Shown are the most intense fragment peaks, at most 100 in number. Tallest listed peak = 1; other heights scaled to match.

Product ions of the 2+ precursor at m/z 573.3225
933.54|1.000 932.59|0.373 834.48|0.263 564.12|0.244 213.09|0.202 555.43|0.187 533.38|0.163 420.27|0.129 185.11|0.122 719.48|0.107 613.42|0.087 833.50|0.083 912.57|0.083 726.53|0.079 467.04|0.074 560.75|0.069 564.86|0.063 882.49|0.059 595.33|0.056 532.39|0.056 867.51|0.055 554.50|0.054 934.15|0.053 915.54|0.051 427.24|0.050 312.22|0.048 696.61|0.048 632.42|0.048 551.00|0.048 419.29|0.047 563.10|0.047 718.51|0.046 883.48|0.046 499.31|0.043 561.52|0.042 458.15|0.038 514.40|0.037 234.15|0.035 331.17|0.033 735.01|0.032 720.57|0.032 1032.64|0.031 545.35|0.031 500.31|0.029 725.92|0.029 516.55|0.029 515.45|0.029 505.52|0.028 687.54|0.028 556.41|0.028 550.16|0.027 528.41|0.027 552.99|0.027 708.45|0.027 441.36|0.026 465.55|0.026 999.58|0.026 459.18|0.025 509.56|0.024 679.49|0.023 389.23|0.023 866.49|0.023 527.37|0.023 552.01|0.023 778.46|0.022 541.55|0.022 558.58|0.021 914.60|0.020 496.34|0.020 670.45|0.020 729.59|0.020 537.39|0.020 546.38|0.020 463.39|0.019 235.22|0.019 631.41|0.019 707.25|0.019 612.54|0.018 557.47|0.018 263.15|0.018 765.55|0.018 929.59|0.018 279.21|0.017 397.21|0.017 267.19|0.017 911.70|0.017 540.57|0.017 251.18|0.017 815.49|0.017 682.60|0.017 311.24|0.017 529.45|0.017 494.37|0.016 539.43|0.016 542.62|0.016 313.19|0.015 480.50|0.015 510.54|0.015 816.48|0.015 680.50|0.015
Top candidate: IVVDSVLN[+0.9840]ASK
Confidence: 95%
Modifications: deamidation on N8 | Calculated mass: 1144.6340 Da | Explained intensity: 51% | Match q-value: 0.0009 | Protein: Coenzyme F420:L-glutamate ligase-like domain-containing protein (CD630_19530, Q187R2) | Protein positions: 26-36 | Protein's organism: Clostridioides difficile | Measured neutral mass: 1144.630 Da | Order taken from the database: N8-A9
Marked peaks:
* 185.11 = a2
* 213.09 = b2
* 234.15 = y2
* 312.22 = b3
* 420.27 = y4
* 427.24 = b4
* 514.40 = b5
* 533.38 = y5
* 564.12 = parent-H2O 2+
* 595.33 = b6-H2O
* 613.42 = b6
* 632.42 = y6
* 708.45 = b7-H2O
* 719.48 = y7
* 720.57 = y7 13C
* 726.53 = b7
* 834.48 = y8
* 912.57 = b9
* 915.54 = y9-H2O
* 933.54 = y9
* 999.58 = b10
* 1032.64 = y10

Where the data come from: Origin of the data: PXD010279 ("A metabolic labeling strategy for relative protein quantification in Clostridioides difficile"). Organism(s): Clostridioides difficile 630. Protein cleavage by trypsin. Fragment spectra were generated by CID and measured on LTQ Orbitrap Velos. Expect fragment mass errors of up to 0.5 m/z.